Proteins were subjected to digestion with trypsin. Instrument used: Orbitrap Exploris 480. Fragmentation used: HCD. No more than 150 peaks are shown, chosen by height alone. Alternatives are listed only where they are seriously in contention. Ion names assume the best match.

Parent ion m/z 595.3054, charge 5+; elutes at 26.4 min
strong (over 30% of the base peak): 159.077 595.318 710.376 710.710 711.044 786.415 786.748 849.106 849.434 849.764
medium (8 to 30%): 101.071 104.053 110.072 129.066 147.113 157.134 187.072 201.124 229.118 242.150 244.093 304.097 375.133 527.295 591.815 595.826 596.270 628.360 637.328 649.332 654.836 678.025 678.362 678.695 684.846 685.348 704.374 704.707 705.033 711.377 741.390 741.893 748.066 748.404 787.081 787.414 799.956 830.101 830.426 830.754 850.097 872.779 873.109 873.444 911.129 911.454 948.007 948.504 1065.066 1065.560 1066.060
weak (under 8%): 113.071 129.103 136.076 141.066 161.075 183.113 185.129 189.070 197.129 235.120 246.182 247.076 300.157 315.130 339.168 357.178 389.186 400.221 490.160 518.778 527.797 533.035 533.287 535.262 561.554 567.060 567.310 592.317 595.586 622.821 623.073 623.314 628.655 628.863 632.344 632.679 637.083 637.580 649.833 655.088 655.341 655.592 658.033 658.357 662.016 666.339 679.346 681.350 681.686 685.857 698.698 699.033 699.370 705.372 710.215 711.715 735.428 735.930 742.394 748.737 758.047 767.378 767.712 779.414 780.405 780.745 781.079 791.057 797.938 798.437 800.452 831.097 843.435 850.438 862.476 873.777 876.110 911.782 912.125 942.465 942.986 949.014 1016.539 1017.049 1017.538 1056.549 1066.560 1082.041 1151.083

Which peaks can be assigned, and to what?
a_2 at 101.071, imm(M) at 104.053, imm(H) at 110.072, b_2 at 129.066, y_1-H2O at 129.103, internal GT-H2O at 141.066, y_1 at 147.113, internal AL-CO at 157.134, internal GT at 159.077, internal GM-CO at 161.075, internal AL at 185.129, internal DA at 187.072, internal GM at 189.070, internal LD-CO at 201.124, internal LD at 229.118, internal PH at 235.120, b_3 at 242.150, internal DAG at 244.093, y_2 at 246.182, internal MD at 247.076, internal ALD at 300.157, internal GMD at 304.097, b_4-H2O at 339.168, b_4 at 357.178, internal DAGM at 375.133, y_9-NH3 2+ at 518.778, y_9 2+ at 527.295, y_9 2+ isotope at 527.797, internal PHGDK at 535.262, y_10 2+ at 591.815, y_10 2+ isotope at 592.317, y_17 3+ at 632.344, y_17 3+ isotope at 632.679, y_11 2+ at 649.332, y_11 2+ isotope at 649.833, y_18 3+ at 678.025, y_18 3+ isotope at 678.362, y_18 3+ 2nd isotope at 678.695, y_12 2+ at 684.846, y_12 2+ isotope at 685.348, y_19 3+ at 710.376, y_19 3+ isotope at 710.710, y_19 3+ 2nd isotope at 711.044, y_19 3+ 3rd isotope at 711.377, y_13 2+ at 741.390, y_13 2+ isotope at 741.893, y_13 2+ 2nd isotope at 742.394, y_20 3+ at 748.066, y_20 3+ isotope at 748.404, y_20 3+ 2nd isotope at 748.737, y_21 3+ at 786.415, y_21 3+ isotope at 786.748, y_21 3+ 2nd isotope at 787.081, y_21 3+ 3rd isotope at 787.414, y_14 2+ at 797.938, y_14 2+ isotope at 798.437, y_22 3+ at 830.101, y_23 3+ at 849.106, y_23 3+ isotope at 849.434, y_23 3+ 2nd isotope at 849.764, y_23 3+ 3rd isotope at 850.097, y_24 3+ at 872.779, y_24 3+ isotope at 873.109, y_24 3+ 2nd isotope at 873.444, y_24 3+ 3rd isotope at 873.777, y_25 3+ at 911.129, y_17 2+ at 948.007, y_17 2+ isotope at 948.504, y_17 2+ 2nd isotope at 949.014, y_18 2+ at 1016.539, y_18 2+ isotope at 1017.049, y_19-NH3 2+ at 1056.549, y_19 2+ at 1065.066, y_19 2+ isotope at 1065.560, y_19 2+ 2nd isotope at 1066.060, y_19 2+ 3rd isotope at 1066.560, b_22-NH3 2+ at 1151.083

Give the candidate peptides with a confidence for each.
1. GALDAGMDIPHGDKIIADEERLNGTHVK | 99%

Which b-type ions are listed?
b2, b3 and b4.

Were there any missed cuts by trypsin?
The chain stayed uncut after K14 and R21, which makes 2.